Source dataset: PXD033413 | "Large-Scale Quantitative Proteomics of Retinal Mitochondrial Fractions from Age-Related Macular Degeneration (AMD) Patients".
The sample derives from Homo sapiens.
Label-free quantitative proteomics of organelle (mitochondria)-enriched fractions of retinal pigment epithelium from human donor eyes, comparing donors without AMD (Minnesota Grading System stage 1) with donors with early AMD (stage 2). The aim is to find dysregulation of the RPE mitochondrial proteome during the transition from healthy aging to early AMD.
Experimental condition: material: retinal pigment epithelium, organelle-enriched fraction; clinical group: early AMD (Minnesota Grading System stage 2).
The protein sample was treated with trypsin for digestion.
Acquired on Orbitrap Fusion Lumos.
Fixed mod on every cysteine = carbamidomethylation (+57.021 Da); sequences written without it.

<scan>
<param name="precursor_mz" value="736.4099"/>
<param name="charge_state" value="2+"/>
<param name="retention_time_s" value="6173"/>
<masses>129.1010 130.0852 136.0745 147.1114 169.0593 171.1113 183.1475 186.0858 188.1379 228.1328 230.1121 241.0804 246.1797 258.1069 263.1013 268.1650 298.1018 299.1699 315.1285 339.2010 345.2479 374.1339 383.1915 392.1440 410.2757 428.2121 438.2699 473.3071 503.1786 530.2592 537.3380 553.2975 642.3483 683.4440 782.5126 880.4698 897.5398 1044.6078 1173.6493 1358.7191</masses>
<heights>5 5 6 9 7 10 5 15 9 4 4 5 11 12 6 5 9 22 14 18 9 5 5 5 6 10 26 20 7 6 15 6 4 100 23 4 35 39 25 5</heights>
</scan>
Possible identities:
  LGQEFDVPIGAVVK, probability 0.99
Formula: C68H110N16O20
Intensity explained: 86%
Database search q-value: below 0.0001
Taxon: Homo sapiens
Precursor neutral mass: 1470.805 Da
Order not fixed by the main ion series: P8-I9, G10-A11
Annotation: 129.1010 = y1-H2O, 130.0852 = y1-NH3, 147.1114 = y1, 171.1113 = b2, 186.0858 = int(GQ), 228.1328 = int(GAV), 230.1121 = int(QE-CO), 246.1797 = y2, 258.1069 = int(QE), 263.1013 = int(FD), 268.1650 = int(PIG), 299.1699 = b3, 315.1285 = int(GQE), 339.2010 = int(PIGA), 345.2479 = y3, 374.1339 = int(EFD-H2O), 392.1440 = int(EFD), 428.2121 = b4, 438.2699 = int(PIGAV), 473.3071 = y5, 537.3380 = int(PIGAVV), 642.3483 = y12-H2O 2+, 683.4440 = y7, 782.5126 = y8, 897.5398 = y9, 1044.6078 = y10, 1173.6493 = y11, 1358.7191 = y13